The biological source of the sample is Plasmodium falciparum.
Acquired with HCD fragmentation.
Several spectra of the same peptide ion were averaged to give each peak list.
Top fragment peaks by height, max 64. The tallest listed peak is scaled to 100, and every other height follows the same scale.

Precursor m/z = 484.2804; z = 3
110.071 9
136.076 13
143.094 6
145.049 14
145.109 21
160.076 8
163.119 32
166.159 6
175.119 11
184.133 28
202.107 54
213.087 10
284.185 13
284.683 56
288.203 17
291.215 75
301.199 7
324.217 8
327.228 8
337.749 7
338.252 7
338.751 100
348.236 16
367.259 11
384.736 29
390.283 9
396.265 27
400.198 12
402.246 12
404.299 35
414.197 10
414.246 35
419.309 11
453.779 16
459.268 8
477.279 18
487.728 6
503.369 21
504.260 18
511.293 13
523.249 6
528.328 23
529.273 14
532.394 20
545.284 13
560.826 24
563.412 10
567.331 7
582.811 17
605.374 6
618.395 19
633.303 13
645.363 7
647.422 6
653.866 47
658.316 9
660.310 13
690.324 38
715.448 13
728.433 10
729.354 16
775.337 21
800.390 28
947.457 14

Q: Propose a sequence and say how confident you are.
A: (itraq4)-WVDDDIK(itraq4)K(itraq4) (confidence 0.99)

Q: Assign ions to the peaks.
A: 145.109 cleaved tag, 291.215 y1+, 338.751 y3++, 396.265 y4++, 453.779 y5++, 511.293 y6++, 545.284 b3+, 560.826 y7++, 563.412 y2+, 660.310 b4+, 775.337 b5+

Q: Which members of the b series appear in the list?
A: b3, b4 and b5.

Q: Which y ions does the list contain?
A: y1, y2, y3, y4, y5, y6 and y7.